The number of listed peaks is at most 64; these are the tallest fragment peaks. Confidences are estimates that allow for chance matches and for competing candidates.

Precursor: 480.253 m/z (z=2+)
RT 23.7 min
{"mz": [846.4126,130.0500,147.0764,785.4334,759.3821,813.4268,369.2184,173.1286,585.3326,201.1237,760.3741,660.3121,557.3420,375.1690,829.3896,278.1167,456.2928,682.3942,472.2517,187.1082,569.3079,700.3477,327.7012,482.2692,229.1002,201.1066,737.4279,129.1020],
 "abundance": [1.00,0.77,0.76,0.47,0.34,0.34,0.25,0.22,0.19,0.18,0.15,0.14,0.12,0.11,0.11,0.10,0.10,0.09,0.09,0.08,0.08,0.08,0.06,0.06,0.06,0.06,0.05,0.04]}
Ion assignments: y1 +Q = 147.0764, y2 +M = 278.1167, y3 +P = 375.1690, y5 +RE = 660.3121, y6 +V = 759.3821, y7 +S = 846.4126, b2 +IS = 201.1237, b4 +VR = 456.2928, b5 +E = 585.3326, b6 +P = 682.3942, b7 +M = 813.4268, y1-NH3 = 130.0500, y7-NH3 = 829.3896, a2 = 173.1286, a5 = 557.3420, a7 = 785.4334, internal SV = 187.1082, internal PM-CO = 201.1066, internal PM = 229.1002, internal SVRE = 472.2517, internal VREP = 482.2692
Best candidate: ISVREPMQ
Conf.: 99%
Monoisotopic mass: 958.4906 Da
Share of listed intensity explained: 88%
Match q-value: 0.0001
Source protein: ATP synthase F(1) complex subunit alpha, mitochondrial (Atp5f1a, Q03265)
Precursor neutral mass: 958.491 Da

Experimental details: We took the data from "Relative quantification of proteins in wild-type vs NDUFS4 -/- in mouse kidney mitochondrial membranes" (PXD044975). Source organism: Mus musculus. The sample: material: kidney mitochondrial membranes; genotype: Ndufs4 knockout (-/-); health: Leigh syndrome model; time: age 4-5 weeks. Enzyme: trypsin. How were the spectra acquired? On Q Exactive HF, using HCD.